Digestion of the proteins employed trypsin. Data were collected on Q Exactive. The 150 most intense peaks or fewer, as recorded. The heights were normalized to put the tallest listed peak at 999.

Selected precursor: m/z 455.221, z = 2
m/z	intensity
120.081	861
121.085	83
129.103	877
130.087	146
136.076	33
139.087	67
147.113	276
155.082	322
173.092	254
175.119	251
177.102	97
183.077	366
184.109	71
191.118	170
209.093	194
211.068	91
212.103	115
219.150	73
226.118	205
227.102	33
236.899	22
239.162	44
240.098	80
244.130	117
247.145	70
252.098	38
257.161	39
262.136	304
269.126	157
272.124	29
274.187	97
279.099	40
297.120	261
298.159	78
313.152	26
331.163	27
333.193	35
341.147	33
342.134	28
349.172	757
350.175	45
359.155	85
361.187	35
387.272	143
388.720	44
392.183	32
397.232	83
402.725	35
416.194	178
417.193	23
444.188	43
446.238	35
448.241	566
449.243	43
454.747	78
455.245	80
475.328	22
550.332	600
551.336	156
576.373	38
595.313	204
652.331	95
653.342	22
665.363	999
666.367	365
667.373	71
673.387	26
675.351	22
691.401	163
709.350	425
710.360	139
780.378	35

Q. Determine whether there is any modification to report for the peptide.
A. Modifications to report: none.

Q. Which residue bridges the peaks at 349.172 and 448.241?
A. A residue mass of 99.068, that of valine (V), matches the observed gap of 99.069.

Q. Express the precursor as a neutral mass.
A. Neutral mass = 2 × (m/z − 1.00728) = 908.427 Da.

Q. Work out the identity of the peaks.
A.
ion	m/z
immonium F	120.08
immonium F isotope	121.09
y1-H2O	129.10
y1-NH3	130.09
y1	147.11
a2	173.09
b2-H2O	183.08
internal FV-CO	219.15
b3-H2O	240.10
y2-H2O	244.13
internal FV	247.15
b4-H2O	297.12
y5^2	298.16
y3-H2O	331.16
y3	349.17
y3 isotope	350.18
internal GGFV	361.19
b5-H2O	444.19
y4	448.24
y4 isotope	449.24
y5	595.31
y6	652.33
y7	709.35
y7 isotope	710.36

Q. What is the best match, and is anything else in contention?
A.
1. EAGGFVSDK - 99%
Likely interfering peptide: DKDYIVR (2+, m/z 454.75): y1 175.12, y2 274.19, b3 359.16, y3 387.27, y4 550.33, y5 665.36